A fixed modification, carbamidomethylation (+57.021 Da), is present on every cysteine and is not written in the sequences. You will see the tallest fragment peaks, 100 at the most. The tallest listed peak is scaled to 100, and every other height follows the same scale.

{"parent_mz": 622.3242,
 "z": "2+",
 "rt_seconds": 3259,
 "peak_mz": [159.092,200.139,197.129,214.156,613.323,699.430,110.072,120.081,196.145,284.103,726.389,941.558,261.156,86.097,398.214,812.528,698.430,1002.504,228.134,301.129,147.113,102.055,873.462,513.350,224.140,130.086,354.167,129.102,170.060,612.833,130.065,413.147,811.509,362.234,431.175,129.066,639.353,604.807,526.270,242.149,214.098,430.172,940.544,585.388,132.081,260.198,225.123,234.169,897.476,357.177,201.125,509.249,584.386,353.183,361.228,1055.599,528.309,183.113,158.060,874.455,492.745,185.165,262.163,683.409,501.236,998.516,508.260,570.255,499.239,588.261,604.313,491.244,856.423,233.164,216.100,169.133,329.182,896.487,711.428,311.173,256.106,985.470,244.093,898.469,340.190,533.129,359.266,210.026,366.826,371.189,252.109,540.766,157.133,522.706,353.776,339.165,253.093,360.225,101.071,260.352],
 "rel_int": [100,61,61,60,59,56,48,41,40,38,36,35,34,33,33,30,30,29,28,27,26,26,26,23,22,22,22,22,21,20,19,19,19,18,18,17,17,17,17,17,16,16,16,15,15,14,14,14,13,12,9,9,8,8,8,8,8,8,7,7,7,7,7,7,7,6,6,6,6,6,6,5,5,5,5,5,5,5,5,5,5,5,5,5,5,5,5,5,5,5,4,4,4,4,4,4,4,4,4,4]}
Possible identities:
- QIEFSIQHNK | confident, 99%
Mods: none; Calculated mass: 1242.6357 Da; Share of listed intensity explained: 39%; Backbone bonds with an ion: 8 of 9; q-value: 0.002; Order not fixed by the main ion series: Q1-I2
Fragment ions: 86.097 -> immonium L/I, 101.071 -> a(1), 102.055 -> immonium E, 110.072 -> immonium H, 120.081 -> immonium F, 129.102 -> y(1)-H2O, 130.086 -> y(1)-NH3, 147.113 -> y(1), 214.156 -> a(2), 224.140 -> b(2)-H2O, 225.123 -> b(2)-NH3, 242.149 -> b(2), 261.156 -> y(2), 311.173 -> SIQ-H2O internal, 329.182 -> SIQ internal, 353.183 -> b(3)-H2O, 354.167 -> b(3)-NH3, 371.189 -> b(3), 398.214 -> y(3), 492.745 -> y(8)-H2O^2, 501.236 -> b(4)-NH3, 508.260 -> y(4)-H2O, 509.249 -> y(4)-NH3, 526.270 -> y(4), 540.766 -> b(9)-NH3^2, 588.261 -> b(5)-NH3, 613.323 -> precursor-H2O^2, 639.353 -> y(5), 726.389 -> y(6), 856.423 -> y(7)-NH3, 873.462 -> y(7), 985.470 -> y(8)-NH3, 1002.504 -> y(8)

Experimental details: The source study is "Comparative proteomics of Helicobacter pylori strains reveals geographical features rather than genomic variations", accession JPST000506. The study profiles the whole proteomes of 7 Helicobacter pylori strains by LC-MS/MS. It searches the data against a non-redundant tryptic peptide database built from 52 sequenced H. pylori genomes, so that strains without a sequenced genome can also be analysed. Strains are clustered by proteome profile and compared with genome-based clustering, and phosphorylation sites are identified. Conditions of this sample: organism: Helicobacter pylori. Peptides were produced with trypsin as the protease.